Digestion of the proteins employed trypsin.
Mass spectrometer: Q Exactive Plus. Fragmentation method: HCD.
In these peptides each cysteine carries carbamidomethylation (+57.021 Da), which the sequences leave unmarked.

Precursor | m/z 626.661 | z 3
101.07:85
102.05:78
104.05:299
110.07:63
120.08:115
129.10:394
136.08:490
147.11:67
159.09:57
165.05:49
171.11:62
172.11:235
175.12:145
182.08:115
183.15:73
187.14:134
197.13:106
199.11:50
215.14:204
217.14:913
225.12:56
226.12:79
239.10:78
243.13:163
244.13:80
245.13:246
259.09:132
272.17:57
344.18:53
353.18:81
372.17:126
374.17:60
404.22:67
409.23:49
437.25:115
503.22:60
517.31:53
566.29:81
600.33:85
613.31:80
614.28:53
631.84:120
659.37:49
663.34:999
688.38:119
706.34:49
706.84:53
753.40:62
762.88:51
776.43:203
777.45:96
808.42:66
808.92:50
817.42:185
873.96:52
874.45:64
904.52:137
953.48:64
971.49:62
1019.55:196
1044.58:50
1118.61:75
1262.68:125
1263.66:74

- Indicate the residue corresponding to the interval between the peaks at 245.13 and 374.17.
  The gap is 129.04, which matches glutamate (E), residue mass 129.04.

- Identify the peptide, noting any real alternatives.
    MLEEIGSVDKIPEYVR	0.99

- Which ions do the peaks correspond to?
  102.05 -> imm E; 104.05 -> imm M; 136.08 -> imm Y; 171.11 -> internal IG; 175.12 -> y1; 215.14 -> internal LE-CO; 217.14 -> a2; 225.12 -> internal LE-H2O; 243.13 -> internal LE; 244.13 -> internal DK; 245.13 -> b2; 259.09 -> internal EE; 372.17 -> internal LEE; 374.17 -> b3; 437.25 -> y3; 503.22 -> b4; 566.29 -> y4; 631.84 -> y11++; 663.34 -> y5; 688.38 -> y12++; 776.43 -> y6; 808.42 -> y14-H2O++; 808.92 -> y14-NH3++; 817.42 -> y14++; 873.96 -> y15++; 904.52 -> y7; 1019.55 -> y8; 1118.61 -> y9; 1262.68 -> y11

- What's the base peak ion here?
  m/z 663.34, ion y5, the last 5 residues (PEYVR), charge 1+.

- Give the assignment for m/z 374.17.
  The m/z 374.17 peak is b3, meaning the first 3 residues (MLE), charge 1+.

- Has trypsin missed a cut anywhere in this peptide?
  Yes: after K10 (1 in all).

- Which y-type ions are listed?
  y1, y3, y4, y5, y6, y7, y8, y9, y11, y12, y14 and y15.